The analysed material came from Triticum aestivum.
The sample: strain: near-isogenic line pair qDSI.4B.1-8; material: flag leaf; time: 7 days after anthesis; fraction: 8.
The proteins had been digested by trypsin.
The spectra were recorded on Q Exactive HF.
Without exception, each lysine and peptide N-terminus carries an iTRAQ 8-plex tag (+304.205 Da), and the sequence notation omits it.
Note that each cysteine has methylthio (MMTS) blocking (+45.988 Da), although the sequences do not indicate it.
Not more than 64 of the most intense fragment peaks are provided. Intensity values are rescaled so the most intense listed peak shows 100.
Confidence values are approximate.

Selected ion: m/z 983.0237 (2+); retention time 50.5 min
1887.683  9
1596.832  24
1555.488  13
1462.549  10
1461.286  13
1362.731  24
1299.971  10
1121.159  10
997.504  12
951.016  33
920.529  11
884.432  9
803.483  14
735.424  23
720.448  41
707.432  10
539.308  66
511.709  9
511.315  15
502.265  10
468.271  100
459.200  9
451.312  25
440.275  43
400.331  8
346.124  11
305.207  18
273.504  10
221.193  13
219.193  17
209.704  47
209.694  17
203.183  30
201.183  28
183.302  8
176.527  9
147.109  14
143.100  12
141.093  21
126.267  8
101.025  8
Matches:
1. YAPVCITM[Oxidation]PTAK (99%)
Modified residues: oxidation on M8 | Calculated monoisotopic mass: 1964.0395 Da | Cleavages seen: 6 of 11 | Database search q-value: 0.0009 | Precursor neutral mass: 1964.033 Da | Order taken from the database: P3-V4, C5-I6, T7-M8, P9-A11
Matched peaks: 305.207 = tag ion | 346.124 = int(PVC) | 440.275 = a1 | 451.312 = y1 | 468.271 = b1 | 511.315 = a2 | 539.308 = b2 | 707.432 = a4 | 720.448 = y4 | 735.424 = b4 | 803.483 = y5-CH4SO | 951.016 = p-CH4SO(2+) | 997.504 = b6 | 1362.731 = y10-CH4SO